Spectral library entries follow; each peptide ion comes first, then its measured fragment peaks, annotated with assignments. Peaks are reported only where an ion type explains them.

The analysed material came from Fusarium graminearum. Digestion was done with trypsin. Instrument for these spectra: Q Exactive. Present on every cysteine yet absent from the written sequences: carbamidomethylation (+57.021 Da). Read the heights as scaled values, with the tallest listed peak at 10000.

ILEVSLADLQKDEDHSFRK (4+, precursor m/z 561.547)
173.129 : 8457 int(SL-CO)
183.113 : 2484 int(SL-H2O)
187.108 : 658 int(VS)
199.181 : 9111 a_2
201.124 : 10000 int(SL)
211.109 : 640 int(EV-H2O)
215.140 : 2437 int(LE-CO)
227.176 : 3984 b_2
229.119 : 1473 int(EV)
242.150 : 759 int(LQ)
243.134 : 3208 int(LE)
298.140 : 1575 int(EVS-H2O)
300.156 : 1270 int(LAD)
316.151 : 696 int(EVS)
337.691 : 1998 y_5^2
356.218 : 912 b_3
387.190 : 1078 int(SLAD)
450.286 : 634 y_3
537.315 : 2433 y_4
581.288 : 1052 y_9^2
674.375 : 7441 y_5
701.862 : 1238 y_11^2
702.361 : 1866 y_11^2 iso1
750.369 : 1043 y_12-H2O^2
759.370 : 1497 y_12^2
759.877 : 1753 y_12^2 iso1
785.883 : 1372 y_13-H2O^2
786.387 : 2175 y_13-NH3^2
789.398 : 1824 y_6
794.890 : 4307 y_13^2
851.438 : 688 y_14^2
885.945 : 1340 y_15-H2O^2
886.445 : 1721 y_15-NH3^2
894.952 : 4207 y_15^2
895.452 : 5620 y_15^2 iso1
918.447 : 1489 y_7
944.485 : 680 y_16^2
1015.460 : 757 y_8-H2O
1033.471 : 1938 y_8
1161.556 : 1907 y_9
Chance of being right: 99%

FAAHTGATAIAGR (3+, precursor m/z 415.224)
86.097 : 6431 immonium L/I
110.072 : 3342 immonium H
112.087 : 360 immonium R-NH3
120.081 : 10000 immonium F
145.098 : 629 int(AT-CO)
157.134 : 1404 int(AI-CO)
158.093 : 1625 y_1-NH3
173.093 : 541 int(AT)
175.120 : 2439 y_1
181.109 : 544 int(AH-CO)
185.129 : 831 int(AI)
191.118 : 1503 a_2
208.636 : 361 y_4^2
209.104 : 1448 int(AH)
215.114 : 1273 y_2-NH3
219.113 : 690 b_2
232.141 : 1891 y_2
239.115 : 594 int(HT)
280.141 : 558 int(AAH)
286.151 : 1272 y_3-NH3
303.178 : 9331 y_3
310.152 : 267 int(AHT)
367.173 : 362 int(AHTG)
370.182 : 414 b_8-H2O^2
399.216 : 529 a_4
427.209 : 696 b_4
468.755 : 825 y_10-H2O^2
477.762 : 329 y_10^2
487.301 : 2981 y_5
504.275 : 322 y_11-H2O^2
528.256 : 479 b_5
567.267 : 347 b_6-H2O
585.279 : 594 b_6
588.350 : 794 y_6
628.317 : 564 a_7
638.308 : 536 b_7-H2O
656.318 : 1197 b_7
659.384 : 257 y_7
716.404 : 996 y_8
739.354 : 1593 b_8-H2O
757.365 : 541 b_8
799.444 : 352 y_9-H2O
810.394 : 963 b_9-H2O
817.456 : 1400 y_9
828.401 : 477 b_9
Chance of being right: 99%